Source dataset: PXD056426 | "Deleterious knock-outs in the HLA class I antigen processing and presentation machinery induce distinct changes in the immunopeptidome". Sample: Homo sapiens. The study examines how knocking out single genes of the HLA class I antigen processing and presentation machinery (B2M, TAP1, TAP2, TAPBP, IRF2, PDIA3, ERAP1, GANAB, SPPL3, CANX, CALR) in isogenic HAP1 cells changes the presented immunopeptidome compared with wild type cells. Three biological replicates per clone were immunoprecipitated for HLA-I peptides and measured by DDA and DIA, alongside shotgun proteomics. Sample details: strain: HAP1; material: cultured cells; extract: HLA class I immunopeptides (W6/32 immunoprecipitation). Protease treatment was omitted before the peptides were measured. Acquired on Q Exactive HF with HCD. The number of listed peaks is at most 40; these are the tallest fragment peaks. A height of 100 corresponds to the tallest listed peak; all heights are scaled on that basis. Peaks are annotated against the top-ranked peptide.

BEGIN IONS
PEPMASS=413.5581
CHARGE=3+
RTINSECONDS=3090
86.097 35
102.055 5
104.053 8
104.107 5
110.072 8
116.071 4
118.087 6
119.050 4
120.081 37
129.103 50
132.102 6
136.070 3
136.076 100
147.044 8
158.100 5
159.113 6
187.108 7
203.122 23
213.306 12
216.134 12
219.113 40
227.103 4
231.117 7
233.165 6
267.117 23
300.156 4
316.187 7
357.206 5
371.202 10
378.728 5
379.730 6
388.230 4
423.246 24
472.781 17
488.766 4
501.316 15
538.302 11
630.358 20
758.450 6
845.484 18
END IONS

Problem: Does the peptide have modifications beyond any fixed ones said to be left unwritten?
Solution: Nope.

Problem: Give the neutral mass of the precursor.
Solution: Using (m/z − 1.00728) × 3, the mass is 1237.652 Da.

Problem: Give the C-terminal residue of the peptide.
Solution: V, that is, valine.

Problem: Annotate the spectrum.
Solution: 118.087 = y1, 388.230 = y3, 501.316 = y4, 630.358 = y5, 758.450 = y6, 379.730 = y6²⁺, 845.484 = y7, 423.246 = y7²⁺, 472.781 = y8²⁺, 538.302 = y9²⁺, 371.202 = y3-NH3, 267.117 = a2, 159.113 = VS-CO internal, 187.108 = VS internal, 203.122 = MV-CO internal, 216.134 = SK internal, 231.117 = MV internal, 86.097 = immonium L/I, 102.055 = immonium E, 104.053 = immonium M, 136.076 = immonium Y

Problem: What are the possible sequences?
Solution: YMVSKELRNV
How sure: very high, 99%